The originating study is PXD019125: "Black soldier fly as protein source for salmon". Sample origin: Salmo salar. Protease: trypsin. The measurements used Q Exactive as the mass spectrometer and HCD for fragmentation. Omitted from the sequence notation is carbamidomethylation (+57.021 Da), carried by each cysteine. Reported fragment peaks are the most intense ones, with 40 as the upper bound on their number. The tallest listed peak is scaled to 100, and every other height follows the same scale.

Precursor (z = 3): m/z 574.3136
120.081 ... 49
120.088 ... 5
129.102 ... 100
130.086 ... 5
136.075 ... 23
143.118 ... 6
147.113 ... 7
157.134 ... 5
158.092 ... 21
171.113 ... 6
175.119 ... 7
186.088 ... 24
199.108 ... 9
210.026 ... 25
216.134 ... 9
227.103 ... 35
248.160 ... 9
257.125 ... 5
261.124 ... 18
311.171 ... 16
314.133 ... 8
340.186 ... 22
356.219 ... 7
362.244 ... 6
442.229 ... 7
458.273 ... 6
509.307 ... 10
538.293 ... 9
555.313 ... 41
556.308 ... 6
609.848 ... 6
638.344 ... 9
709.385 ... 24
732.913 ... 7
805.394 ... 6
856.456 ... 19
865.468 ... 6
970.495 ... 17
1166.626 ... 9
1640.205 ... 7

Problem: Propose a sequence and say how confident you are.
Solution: KSPEIPVNFAEFSKK
Estimated confidence: 99%

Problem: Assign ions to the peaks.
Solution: 120.081 -> imm F, 129.102 -> y1-H2O, 130.086 -> y1-NH3, 147.113 -> y1, 199.108 -> b2-NH3, 216.134 -> b2, 227.103 -> int. PE, 311.171 -> int. PVN, 314.133 -> int. SPE, 340.186 -> int. PEI, 362.244 -> y3, 442.229 -> b4, 509.307 -> y4, 538.293 -> b5-NH3, 555.313 -> b5, 638.344 -> y5, 709.385 -> y6, 856.456 -> y7, 865.468 -> b8, 970.495 -> y8, 1166.626 -> y10